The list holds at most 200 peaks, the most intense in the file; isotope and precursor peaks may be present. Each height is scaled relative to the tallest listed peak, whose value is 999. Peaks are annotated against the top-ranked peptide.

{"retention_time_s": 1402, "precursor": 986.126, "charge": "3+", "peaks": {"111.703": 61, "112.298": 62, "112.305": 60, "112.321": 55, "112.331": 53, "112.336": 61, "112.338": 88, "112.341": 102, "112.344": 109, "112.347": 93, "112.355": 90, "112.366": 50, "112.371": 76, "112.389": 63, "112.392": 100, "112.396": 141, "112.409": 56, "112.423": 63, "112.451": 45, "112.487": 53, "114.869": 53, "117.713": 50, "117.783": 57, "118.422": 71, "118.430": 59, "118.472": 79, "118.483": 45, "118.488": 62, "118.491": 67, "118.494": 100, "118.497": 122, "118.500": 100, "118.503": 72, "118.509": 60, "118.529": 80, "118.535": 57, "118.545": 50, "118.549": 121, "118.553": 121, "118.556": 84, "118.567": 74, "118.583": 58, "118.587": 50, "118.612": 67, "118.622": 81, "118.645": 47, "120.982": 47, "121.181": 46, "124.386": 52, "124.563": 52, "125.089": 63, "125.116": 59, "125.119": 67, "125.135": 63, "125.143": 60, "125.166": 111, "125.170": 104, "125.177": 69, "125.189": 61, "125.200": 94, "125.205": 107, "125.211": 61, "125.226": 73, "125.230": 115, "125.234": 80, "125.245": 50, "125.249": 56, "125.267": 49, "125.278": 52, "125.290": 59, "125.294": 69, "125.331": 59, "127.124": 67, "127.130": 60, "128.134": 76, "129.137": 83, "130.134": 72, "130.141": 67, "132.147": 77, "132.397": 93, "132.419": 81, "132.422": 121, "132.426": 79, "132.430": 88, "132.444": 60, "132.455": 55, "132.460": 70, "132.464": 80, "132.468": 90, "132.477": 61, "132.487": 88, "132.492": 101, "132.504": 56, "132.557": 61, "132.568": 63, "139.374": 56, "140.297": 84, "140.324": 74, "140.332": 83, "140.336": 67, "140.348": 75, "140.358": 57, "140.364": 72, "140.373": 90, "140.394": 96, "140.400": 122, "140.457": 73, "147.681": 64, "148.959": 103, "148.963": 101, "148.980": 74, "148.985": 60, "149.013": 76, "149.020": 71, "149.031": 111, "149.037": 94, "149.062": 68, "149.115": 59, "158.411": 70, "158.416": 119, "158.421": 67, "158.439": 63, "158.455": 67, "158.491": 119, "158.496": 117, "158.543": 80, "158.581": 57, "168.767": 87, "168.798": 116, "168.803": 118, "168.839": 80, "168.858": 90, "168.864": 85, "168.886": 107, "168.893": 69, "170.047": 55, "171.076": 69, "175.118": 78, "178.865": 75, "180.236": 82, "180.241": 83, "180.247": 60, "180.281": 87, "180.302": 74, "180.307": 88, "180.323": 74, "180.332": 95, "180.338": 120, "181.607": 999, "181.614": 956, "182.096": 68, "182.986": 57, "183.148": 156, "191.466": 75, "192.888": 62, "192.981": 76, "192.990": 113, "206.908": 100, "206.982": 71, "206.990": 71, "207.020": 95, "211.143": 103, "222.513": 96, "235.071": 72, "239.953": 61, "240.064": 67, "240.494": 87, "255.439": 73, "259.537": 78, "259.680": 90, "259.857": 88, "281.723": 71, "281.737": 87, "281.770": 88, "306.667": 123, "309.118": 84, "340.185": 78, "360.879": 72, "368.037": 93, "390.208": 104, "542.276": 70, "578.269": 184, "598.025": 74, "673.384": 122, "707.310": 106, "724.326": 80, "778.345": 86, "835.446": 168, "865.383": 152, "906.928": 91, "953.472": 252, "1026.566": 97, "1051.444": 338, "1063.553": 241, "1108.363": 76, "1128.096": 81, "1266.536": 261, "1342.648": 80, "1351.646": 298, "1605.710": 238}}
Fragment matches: tag reporter = 127.124; tag reporter = 127.130; tag reporter = 128.134; tag reporter = 129.137; tag reporter = 130.134; tag reporter = 130.141; tag reporter = 132.147; y1 = 175.118; y3 = 390.208; y5 = 578.269; b4-H2O = 673.384; y6 = 707.310; y7 = 778.345; b6 = 835.446; y8 = 865.383; y10 = 1051.444; b8 = 1063.553; y12 = 1266.536; b10 = 1351.646; y15 = 1605.710
Rank 1: (+304.21)-ELGSSGLDC(+57.02)QPLESQGESAEGMSQR (high)
Mods: a TMTpro tag on the N-terminus and carbamidomethylation on C9 | Molecular formula: C112[13C]7H195N33[15N]2O48S2 | Explained intensity: 15% | From protein: Zinc finger protein 7 (ZNF7, P17097) | Location: 173-197 | Species: Homo sapiens | Precursor neutral mass: 2955.356 Da

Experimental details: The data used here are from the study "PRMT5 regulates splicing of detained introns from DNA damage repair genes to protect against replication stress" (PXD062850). The sample originates from Homo sapiens. Experimental condition: material: Merkel cell carcinoma cells. The digesting enzyme was trypsin. Instrument = Orbitrap Eclipse; fragmentation = HCD.